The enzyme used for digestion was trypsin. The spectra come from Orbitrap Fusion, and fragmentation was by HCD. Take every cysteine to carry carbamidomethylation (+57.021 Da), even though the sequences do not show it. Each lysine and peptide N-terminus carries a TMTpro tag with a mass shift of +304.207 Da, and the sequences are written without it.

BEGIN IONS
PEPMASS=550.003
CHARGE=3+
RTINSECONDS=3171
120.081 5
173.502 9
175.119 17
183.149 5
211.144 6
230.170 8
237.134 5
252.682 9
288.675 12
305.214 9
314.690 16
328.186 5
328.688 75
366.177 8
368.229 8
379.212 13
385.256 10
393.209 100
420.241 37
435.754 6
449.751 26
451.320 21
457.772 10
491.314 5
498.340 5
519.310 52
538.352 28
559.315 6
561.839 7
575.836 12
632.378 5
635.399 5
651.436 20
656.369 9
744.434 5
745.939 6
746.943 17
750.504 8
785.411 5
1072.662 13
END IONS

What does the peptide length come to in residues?
The peptide has 9 residues.

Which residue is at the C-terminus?
That is lysine (K).

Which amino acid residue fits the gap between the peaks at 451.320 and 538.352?
Gap 87.032: serine (S), residue mass 87.032.

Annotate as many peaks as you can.
y1 +K (451.32), y2 +S (538.35), y3 +L (651.44), y4 +V (750.50), b1 +D (420.24), b2 +V (519.31), b3 +H (656.37), b3^2 (328.69), b4 +E (785.41), b4^2 (393.21), b5^2 +L (449.75), a2 (491.31), internal VH (237.13), internal VHE (366.18), intact tag (305.21)

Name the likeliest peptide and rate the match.
DVHELVLSK (secure, 99%)

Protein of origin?
Structural maintenance of chromosomes flexible hinge domain containing 1 (Smchd1, A0A8I6GAU4), residues 347 to 355; number of other genes with the same peptide: 1.

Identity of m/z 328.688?
Ion: b3^2. m/z: 328.688. Corresponds to the first 3 residues (DVH), charge 2+.